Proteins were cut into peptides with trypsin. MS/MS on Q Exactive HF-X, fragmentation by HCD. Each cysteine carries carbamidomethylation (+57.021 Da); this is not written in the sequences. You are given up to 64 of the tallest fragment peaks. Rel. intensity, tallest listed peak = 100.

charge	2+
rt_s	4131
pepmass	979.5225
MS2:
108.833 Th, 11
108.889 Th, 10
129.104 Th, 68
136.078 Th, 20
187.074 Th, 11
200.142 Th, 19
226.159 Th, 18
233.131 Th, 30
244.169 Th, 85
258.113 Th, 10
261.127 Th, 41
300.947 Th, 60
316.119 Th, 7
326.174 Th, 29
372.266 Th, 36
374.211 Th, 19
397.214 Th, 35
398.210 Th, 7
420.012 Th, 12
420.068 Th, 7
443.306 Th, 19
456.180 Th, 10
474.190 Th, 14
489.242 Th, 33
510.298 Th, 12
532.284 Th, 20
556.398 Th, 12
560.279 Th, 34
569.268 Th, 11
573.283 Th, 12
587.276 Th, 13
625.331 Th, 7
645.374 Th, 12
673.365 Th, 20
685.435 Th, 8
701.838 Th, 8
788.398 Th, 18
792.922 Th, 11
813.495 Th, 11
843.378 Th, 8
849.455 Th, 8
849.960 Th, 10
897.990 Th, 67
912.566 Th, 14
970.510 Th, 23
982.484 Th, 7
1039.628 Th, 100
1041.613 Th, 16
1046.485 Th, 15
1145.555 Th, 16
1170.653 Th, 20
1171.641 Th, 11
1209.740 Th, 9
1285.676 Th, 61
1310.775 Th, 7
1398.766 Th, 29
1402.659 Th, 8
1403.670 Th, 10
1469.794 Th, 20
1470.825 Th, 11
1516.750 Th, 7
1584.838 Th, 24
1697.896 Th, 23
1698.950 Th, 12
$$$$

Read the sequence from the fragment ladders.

Precursor at m/z 979.5225 and 2+, hence neutral mass 1957.030 Da.

y ladder from the C-terminus, baseline water + proton = 19.018:
y2 244.169: +225.151 = a gap, perhaps K + P
y3 372.266: +128.097 = K
y4 443.306: +71.040 = A
y6 685.435: +242.129 = a gap, perhaps E + L/I, or K + N
y7 813.495: +128.060 = Q
y8 912.566: +99.071 = V
y9 1041.613: +129.047 = E
y10 1170.653: +129.040 = E
y11 1285.676: +115.023 = D
y12 1398.766: +113.090 = L/I
y13 1469.794: +71.028 = A
y14 1584.838: +115.044 = D
Step from the final y ion to the whole peptide (MH+): 373.20 = a gap, left open

b series, read from the N-terminus, beginning at a proton (1.007):
b2 261.127: +260.120 = a gap, perhaps L/I + M(+15.99), or P + Y
b3 374.211: +113.084 = L/I
b4 489.242: +115.031 = D
b5 560.279: +71.037 = A
b6 673.365: +113.086 = L/I
b7 788.398: +115.033 = D
b9 1046.485: +258.087 = tentatively E + E
b10 1145.555: +99.070 = V
b12 1402.659: +257.104 = a gap, perhaps A + W, or E + Q

Between the cleavages of b 1402.659 and y 685.435, by the precursor mass: 129.05 = E
Between the cleavages of b 1402.659 and y 443.306, by the precursor mass: 113.08 = L/I

Result: <260.120>LDALDEEVQELAK<225.151>, incomplete where a mass is shown. Mass does not tell L from I, so L stands for either.

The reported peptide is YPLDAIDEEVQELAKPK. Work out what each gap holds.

YP weighs 260.116, for the gap of 260.120.
PK weighs 225.148, for the gap of 225.151.
Peptide mass: 1957.004 Da (calculated).

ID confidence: 99%
Ions assigned: {"244.169": "y2", "129.104": "y1-H2O", "897.990": "y16++", "1285.676": "y11", "261.127": "b2", "372.266": "y3", "397.214": "PLDA internal", "560.279": "b5", "489.242": "b4", "233.131": "a2", "1398.766": "y12", "326.174": "PLD internal", "1584.838": "y14", "970.510": "parent-H2O++", "1170.653": "y10", "1469.794": "y13", "532.284": "a5", "673.365": "b6", "136.078": "immonium Y", "200.142": "AK internal", "443.306": "y4", "374.211": "b3", "226.159": "y2-H2O", "788.398": "b7", "1041.613": "y9", "1145.555": "b10", "1046.485": "b9", "912.566": "y8", "510.298": "PLDAI internal", "645.374": "a6", "813.495": "y7", "792.922": "y14++", "187.074": "DA internal", "849.960": "y15++ isotope", "258.113": "QE internal", "1403.670": "b12 isotope", "685.435": "y6", "849.455": "y15++", "1402.659": "b12", "625.331": "PLDAID internal"}